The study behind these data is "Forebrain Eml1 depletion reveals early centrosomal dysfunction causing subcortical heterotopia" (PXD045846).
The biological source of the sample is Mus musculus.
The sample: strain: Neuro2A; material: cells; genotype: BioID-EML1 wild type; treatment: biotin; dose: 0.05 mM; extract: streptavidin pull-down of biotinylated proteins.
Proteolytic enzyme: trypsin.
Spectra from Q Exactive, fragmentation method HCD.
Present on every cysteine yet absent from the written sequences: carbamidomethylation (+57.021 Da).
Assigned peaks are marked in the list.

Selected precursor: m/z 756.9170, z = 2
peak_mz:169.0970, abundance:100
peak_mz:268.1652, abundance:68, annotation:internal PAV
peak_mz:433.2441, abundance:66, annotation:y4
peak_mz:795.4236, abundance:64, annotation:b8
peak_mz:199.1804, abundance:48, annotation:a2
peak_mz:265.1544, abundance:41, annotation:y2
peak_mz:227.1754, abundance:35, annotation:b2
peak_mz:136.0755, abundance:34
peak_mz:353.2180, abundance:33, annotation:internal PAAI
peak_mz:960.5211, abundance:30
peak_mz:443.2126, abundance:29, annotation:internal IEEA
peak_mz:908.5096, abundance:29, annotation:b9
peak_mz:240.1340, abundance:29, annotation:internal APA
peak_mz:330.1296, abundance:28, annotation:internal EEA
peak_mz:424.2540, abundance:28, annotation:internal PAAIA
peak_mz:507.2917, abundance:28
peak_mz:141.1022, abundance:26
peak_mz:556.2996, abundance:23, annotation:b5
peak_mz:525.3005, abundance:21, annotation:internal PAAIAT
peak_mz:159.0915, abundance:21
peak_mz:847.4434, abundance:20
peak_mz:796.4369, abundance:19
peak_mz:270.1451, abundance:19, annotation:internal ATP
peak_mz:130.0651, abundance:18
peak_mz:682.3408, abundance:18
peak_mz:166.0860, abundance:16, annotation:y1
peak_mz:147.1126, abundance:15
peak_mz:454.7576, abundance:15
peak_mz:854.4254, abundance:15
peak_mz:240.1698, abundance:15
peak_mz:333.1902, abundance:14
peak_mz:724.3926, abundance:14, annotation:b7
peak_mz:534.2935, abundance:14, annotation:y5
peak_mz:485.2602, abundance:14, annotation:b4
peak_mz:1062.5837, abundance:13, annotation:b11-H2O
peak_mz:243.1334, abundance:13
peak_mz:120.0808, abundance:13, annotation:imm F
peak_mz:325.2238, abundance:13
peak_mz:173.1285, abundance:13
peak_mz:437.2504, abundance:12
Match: IIEEAPAAIATPAVF (confidence 99%)
Modifications: none
Elemental formula: C71H113N15O21
Monoisotopic mass: 1511.8235 Da
Mass error: -2.7 ppm
Matched intensity: 60%
Bond coverage: 10 of 14
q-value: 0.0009
Protein match: Acetyl-CoA carboxylase 1 (Acaca, Q5SWU9)
Termini: one end was not made by the enzyme
Residues whose order the peaks leave open: P6-A7, P12-A13